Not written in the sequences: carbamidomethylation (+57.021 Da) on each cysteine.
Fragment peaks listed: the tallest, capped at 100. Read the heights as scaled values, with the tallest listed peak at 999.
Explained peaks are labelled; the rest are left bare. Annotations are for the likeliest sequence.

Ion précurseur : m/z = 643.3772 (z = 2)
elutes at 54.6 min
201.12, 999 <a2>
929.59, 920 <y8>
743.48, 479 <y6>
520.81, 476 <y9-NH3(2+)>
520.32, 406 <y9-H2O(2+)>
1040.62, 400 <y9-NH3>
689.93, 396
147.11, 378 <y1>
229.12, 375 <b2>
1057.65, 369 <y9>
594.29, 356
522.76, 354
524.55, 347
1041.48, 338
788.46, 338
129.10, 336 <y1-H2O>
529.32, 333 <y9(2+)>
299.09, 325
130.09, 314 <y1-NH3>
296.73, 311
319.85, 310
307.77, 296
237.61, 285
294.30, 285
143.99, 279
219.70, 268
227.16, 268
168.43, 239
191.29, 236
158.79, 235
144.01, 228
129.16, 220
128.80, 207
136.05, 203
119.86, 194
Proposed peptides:
* DLQSVQNLLKK - 90%
Modifications: none; Monoisotopic mass: 1284.7402 Da; Error: -0.2 ppm; Intensity explained: 47%; Bonds covered: 4 of 10; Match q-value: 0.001

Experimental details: Enzyme: trypsin. Source instrument: Orbitrap Fusion Lumos.